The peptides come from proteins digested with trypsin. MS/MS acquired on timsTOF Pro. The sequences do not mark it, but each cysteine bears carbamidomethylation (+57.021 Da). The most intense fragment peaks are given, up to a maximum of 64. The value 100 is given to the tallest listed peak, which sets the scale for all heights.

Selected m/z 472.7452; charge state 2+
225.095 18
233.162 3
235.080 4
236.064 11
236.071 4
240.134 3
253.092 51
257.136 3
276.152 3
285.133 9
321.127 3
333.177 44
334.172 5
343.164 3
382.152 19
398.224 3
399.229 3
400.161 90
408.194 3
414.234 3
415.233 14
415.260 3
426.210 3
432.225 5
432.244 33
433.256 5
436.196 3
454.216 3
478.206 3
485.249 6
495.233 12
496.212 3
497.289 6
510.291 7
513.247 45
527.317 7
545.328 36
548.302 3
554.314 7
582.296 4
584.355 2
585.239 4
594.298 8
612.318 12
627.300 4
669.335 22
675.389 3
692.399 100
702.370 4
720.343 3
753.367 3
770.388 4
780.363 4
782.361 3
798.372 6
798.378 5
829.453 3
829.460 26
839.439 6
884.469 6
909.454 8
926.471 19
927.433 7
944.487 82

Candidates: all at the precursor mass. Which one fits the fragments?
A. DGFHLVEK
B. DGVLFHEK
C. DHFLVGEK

Best fit: C
The b and y ions that match come to 5 for A, 5 for B and 13 for C.

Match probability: 99%
Identified fragments: y2 = 276.15 | y3 = 333.18 | y4 = 432.24 | y5 = 545.33 | y6 = 692.40 | y7 = 829.45 | y7^2 = 415.23 | b2 = 253.09 | b3 = 400.16 | b4 = 513.25 | b5 = 612.32 | b6 = 669.34 | b7 = 798.38 | y4-18 = 414.23 | y5-18 = 527.32 | b2-18 = 235.08 | b3-18 = 382.15 | b4-18 = 495.23 | b5-18 = 594.30 | b7-18 = 780.36 | a2 = 225.10 | a4 = 485.25 | a7 = 770.39 | prec = 944.49 | internal HF = 285.13 | internal HFLV = 497.29